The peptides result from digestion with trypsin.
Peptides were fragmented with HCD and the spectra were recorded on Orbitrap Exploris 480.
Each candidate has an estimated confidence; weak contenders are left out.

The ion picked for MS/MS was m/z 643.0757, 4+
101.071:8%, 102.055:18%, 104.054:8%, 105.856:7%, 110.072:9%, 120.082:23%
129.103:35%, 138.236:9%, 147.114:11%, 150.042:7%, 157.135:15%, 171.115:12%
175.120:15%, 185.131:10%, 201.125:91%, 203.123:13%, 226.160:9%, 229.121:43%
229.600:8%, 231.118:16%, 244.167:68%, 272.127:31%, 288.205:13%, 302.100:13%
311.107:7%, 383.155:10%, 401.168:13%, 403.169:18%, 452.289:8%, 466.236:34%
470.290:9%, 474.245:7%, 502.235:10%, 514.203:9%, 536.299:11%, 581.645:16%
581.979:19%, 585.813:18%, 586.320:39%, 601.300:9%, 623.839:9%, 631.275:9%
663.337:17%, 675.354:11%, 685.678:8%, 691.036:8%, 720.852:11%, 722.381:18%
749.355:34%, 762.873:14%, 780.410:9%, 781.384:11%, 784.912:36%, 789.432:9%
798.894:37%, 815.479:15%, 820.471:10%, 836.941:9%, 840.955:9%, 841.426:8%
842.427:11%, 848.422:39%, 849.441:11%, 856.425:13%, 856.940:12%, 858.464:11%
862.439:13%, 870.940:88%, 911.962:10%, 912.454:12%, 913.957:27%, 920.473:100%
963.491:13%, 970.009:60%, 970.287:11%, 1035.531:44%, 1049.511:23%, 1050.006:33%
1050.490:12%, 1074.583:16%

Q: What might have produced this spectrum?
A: VEGDVMVVGDWHIRNFAERDPK (0.99)

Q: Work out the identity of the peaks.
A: 147.114 (y1), 244.167 (y2), 862.439 (y7), 784.912 (y12^2), 842.427 (y13^2), 870.940 (y14^2), 920.473 (y15^2), 970.009 (y16^2), 1035.531 (y17^2), 229.121 (b2), 401.168 (b4), 631.275 (b6), 963.491 (b17^2), 685.678 (b18^3), 129.103 (y1-18), 911.962 (y15-17^2), 383.155 (b4-18), 201.125 (a2), 203.123 (VM-28 internal), 231.118 (VM internal), 272.127 (GDV internal), 302.100 (EGD internal), 403.169 (GDVM internal), 102.055 (imm E), 104.054 (imm M), 110.072 (imm H), 120.082 (imm F)

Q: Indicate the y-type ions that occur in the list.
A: y1, y2, y7, y12, y13, y14, y15, y16 and y17.